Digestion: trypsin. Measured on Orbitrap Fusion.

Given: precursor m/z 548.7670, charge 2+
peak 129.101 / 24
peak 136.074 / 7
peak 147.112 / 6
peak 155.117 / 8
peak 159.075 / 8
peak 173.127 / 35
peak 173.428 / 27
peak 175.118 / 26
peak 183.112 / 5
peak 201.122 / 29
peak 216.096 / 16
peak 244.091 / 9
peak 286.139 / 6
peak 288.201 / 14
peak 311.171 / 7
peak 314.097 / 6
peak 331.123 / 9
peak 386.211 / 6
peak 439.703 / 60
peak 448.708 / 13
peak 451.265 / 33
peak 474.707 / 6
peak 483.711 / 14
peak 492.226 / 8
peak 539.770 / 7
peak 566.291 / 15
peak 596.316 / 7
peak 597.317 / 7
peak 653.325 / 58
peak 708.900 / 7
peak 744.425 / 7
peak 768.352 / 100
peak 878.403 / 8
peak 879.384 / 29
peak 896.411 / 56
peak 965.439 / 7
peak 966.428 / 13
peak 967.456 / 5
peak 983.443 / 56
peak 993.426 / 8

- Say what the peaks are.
  y1+ +R at 175.12, y2+ +I at 288.20, y3+ +Y at 451.27, y4+ +D at 566.29, y5+ +S at 653.33, y6+ +D at 768.35, y7+ +Q at 896.41, y7++ at 448.71, y8+ +S at 983.44, y8++ at 492.23, b2+ +LS at 201.12, y7-H2O+ at 878.40, y7-NH3+ at 879.38, y7-H2O++ at 439.70, y8-H2O+ at 965.44, y8-NH3++ at 483.71, b2-H2O+ at 183.11, b3-H2O+ at 311.17, a2+ at 173.13, internal SQ at 216.10, internal QD at 244.09, internal SQD at 331.12, Y immonium at 136.07

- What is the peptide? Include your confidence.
  LSQDSDYIR, 99%

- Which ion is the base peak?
  It is y6+ at m/z 768.352: the last 6 residues (DSDYIR), charge 1+.